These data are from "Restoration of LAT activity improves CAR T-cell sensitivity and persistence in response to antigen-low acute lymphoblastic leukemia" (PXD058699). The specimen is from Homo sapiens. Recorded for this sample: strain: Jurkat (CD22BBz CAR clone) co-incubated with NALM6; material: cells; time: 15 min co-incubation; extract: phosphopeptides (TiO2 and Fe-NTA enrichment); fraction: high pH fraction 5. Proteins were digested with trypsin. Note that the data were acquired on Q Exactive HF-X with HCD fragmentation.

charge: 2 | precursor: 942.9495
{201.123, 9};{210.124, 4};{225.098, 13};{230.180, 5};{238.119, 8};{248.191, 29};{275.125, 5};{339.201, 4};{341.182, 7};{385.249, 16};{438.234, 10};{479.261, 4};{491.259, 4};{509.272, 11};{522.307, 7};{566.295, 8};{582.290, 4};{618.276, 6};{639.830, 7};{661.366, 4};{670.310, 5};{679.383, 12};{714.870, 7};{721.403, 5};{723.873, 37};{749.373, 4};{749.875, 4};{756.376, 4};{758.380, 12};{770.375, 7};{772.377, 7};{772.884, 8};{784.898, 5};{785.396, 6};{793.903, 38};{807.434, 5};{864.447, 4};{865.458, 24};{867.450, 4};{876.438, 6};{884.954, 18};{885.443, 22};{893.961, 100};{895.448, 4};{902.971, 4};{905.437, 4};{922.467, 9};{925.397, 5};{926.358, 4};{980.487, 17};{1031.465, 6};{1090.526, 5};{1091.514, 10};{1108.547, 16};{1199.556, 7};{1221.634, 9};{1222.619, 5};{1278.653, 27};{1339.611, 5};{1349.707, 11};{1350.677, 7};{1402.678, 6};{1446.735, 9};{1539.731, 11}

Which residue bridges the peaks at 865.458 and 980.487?
Taking the difference yields 115.029, in agreement with aspartate (D), residue mass 115.027.

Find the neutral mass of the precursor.
In daltons, 1883.884, from (m/z − 1.00728) × 2.

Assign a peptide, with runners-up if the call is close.
SLAS(ph)PAGLQDGSAQHHPK(+4) (0.99)

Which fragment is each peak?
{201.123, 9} b2;{210.124, 4} ?;{225.098, 13} ?;{230.180, 5} y2-18;{238.119, 8} ?;{248.191, 29} y2;{275.125, 5} internal-HH;{339.201, 4} internal-PAGL;{341.182, 7} b4-98;{385.249, 16} y3;{438.234, 10} b5-98;{479.261, 4} ?;{491.259, 4} ?;{509.272, 11} b6-98;{522.307, 7} y4;{566.295, 8} b7-98;{582.290, 4} internal-PAGLQD;{618.276, 6} ?;{639.830, 7} y12(2+);{661.366, 4} ?;{670.310, 5} ?;{679.383, 12} b8-98;{714.870, 7} y14-18(2+);{721.403, 5} y6;{723.873, 37} y14(2+);{749.373, 4} ?;{749.875, 4} ?;{756.376, 4} ?;{758.380, 12} y15-98(2+);{770.375, 7} b16-98(2+);{772.377, 7} ?;{772.884, 8} ?;{784.898, 5} ?;{785.396, 6} ?;{793.903, 38} y16-98(2+);{807.434, 5} b9-98;{864.447, 4} ?;{865.458, 24} y8;{867.450, 4} ?;{876.438, 6} ?;{884.954, 18} ?;{885.443, 22} ?;{893.961, 100} precursor-98(2+);{895.448, 4} ?;{902.971, 4} ?;{905.437, 4} ?;{922.467, 9} b10-98;{925.397, 5} ?;{926.358, 4} ?;{980.487, 17} y9;{1031.465, 6} ?;{1090.526, 5} y10-18;{1091.514, 10} y10-17;{1108.547, 16} y10;{1199.556, 7} ?;{1221.634, 9} y11;{1222.619, 5} ?;{1278.653, 27} y12;{1339.611, 5} ?;{1349.707, 11} y13;{1350.677, 7} ?;{1402.678, 6} b15-98;{1446.735, 9} y14;{1539.731, 11} b16-98

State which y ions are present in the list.
y2, y3, y4, y6, y8, y9, y10, y11, y12, y13 and y14.